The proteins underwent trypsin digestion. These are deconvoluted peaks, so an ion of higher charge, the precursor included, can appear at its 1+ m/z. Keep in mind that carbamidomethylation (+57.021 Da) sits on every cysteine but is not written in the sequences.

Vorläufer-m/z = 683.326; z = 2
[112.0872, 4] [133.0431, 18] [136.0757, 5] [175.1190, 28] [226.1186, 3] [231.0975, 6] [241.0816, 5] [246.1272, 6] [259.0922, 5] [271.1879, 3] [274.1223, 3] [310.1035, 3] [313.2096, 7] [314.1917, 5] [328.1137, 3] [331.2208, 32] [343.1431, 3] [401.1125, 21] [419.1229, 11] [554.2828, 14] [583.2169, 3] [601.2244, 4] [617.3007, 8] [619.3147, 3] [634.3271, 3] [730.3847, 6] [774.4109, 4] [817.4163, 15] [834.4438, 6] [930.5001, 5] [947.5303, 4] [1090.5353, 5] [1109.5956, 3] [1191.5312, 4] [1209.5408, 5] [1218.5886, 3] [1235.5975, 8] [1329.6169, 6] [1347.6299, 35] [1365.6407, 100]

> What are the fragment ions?
175.1190: y1; 331.2208: y2; 634.3271: y5; 834.4438: y7; 947.5303: y8; 554.2828: y9^2; 259.0922: b2; 419.1229: b3; 1191.5312: b10; 313.2096: y2-18; 314.1917: y2-17; 617.3007: y5-17; 730.3847: y6-17; 817.4163: y7-17; 930.5001: y8-17; 1090.5353: y9-17; 1218.5886: y10-18; 241.0816: b2-18; 401.1125: b3-18; 601.2244: b5-18; 231.0975: a2; 1365.6407: precursor; 246.1272: int. CL-28; 274.1223: int. CL; 112.0872: immonium R-17; 133.0431: immonium C(cam)

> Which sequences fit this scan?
{"EECLSLSTDRR": 0.99}

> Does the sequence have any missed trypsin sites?
1; cleavage was missed after R10.

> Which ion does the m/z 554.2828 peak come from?
m/z 554.2828, ion y9^2, the last 9 residues (CLSLSTDRR), charge 2+.

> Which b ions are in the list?
b2, b3 and b10.